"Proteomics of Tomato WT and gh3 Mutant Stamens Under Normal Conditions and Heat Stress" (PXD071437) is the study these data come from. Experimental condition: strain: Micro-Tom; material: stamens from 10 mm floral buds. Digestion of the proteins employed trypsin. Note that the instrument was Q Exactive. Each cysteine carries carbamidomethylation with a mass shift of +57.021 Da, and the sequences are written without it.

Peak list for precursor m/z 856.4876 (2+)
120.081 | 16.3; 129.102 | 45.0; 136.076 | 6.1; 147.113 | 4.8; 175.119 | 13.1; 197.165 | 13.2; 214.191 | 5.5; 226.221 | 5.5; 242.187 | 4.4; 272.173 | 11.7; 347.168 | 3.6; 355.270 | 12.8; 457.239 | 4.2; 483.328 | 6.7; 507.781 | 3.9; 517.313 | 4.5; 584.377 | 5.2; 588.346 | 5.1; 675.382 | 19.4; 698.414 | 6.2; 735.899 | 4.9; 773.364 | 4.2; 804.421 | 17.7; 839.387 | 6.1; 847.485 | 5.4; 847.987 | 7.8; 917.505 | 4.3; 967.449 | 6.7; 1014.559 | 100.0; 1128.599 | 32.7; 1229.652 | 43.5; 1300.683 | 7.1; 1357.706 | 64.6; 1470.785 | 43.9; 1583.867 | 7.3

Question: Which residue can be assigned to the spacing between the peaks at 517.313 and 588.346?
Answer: Spacing 71.033 -> alanine (A), residue mass 71.037.

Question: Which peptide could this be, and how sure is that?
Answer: KIIGATNPLESAAGTIR
Probability correct: 0.99
Alternatives: n/a

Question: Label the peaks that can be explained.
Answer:
175.12 y1
214.19 a2
242.19 b2
355.27 b3
483.33 b5
507.78 y10 2+
517.31 y5
584.38 b6
588.35 y6
675.38 y7
698.41 b7
735.90 y15 2+
804.42 y8
847.49 prec-H2O 2+
847.99 prec-H2O 2+ M+1
917.51 y9
1014.56 y10
1128.60 y11
1229.65 y12
1300.68 y13
1357.71 y14
1470.79 y15
1583.87 y16

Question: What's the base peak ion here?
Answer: m/z 1014.559 is labelled y10, which refers to the last 10 residues (PLESAAGTIR), charge 1+.

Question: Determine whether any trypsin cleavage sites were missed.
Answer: 1, namely after K1.

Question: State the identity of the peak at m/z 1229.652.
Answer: m/z 1229.652 is labelled y12, which refers to the last 12 residues (TNPLESAAGTIR), charge 1+.